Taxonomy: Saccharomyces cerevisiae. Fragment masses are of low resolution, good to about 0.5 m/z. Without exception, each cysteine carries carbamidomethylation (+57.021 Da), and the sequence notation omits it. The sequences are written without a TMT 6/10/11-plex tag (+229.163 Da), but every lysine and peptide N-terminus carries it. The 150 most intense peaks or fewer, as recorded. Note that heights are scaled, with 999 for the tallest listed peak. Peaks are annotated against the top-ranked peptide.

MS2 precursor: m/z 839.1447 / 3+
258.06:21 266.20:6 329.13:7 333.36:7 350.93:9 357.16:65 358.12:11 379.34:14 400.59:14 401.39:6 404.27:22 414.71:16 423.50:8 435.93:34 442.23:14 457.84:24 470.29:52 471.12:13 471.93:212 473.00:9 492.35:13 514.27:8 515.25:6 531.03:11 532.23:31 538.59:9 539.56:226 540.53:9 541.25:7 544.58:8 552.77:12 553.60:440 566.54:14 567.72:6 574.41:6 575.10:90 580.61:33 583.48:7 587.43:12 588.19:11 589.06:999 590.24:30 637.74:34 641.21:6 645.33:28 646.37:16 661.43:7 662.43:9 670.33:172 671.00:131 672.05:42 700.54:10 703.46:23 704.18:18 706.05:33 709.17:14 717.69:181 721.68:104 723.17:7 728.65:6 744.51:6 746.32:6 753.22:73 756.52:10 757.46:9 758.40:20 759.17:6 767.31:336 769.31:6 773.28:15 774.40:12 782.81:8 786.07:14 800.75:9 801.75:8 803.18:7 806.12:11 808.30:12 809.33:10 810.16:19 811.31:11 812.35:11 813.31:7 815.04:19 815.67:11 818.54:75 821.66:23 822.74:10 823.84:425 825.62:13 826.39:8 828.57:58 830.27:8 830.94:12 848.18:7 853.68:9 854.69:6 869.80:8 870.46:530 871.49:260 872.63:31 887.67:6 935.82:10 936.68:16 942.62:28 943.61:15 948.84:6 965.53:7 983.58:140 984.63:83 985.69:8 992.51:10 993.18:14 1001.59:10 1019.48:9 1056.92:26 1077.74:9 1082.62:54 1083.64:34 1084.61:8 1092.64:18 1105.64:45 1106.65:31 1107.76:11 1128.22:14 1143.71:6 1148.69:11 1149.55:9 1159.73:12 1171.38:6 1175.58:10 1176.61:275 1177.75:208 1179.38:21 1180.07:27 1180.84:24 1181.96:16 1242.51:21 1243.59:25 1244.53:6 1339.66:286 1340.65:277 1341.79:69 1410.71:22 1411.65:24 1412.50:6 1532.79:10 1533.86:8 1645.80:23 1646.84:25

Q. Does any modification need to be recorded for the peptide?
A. None to report.

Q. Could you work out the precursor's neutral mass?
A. Evaluating 3 × (m/z − 1.00728) gives 2514.412 Da.

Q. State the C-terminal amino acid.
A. R, arginine.

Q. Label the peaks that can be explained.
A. 404.27 y_4 | 435.93 y_8^2 | 471.93 b_5^2 | 532.23 y_5 | 553.60 b_6^2 | 589.06 b_7^2 | 645.33 y_6 | 670.33 y_12^2 | 706.05 y_13^2 | 717.69 b_9^2 | 767.31 b_10^2 | 823.84 b_11^2 | 828.57 b_4 | 870.46 y_8 | 871.49 y_8 isotope | 942.62 b_5 | 943.61 b_5 isotope | 983.58 y_9 | 984.63 y_9 isotope | 1082.62 y_10 | 1083.64 y_10 isotope | 1105.64 b_6 | 1106.65 b_6 isotope | 1176.61 b_7 | 1177.75 b_7 isotope | 1242.51 y_11 | 1339.66 y_12 | 1340.65 y_12 isotope | 1410.71 y_13 | 1411.65 y_13 isotope | 1645.80 b_11 | 1646.84 b_11 isotope

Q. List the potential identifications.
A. KLGANYAPCVLPQLQAASR (high, 99%)

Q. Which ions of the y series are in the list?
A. y4, y5, y6, y8, y9, y10, y11, y12 and y13.

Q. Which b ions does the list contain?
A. b4, b5, b6, b7, b9, b10 and b11.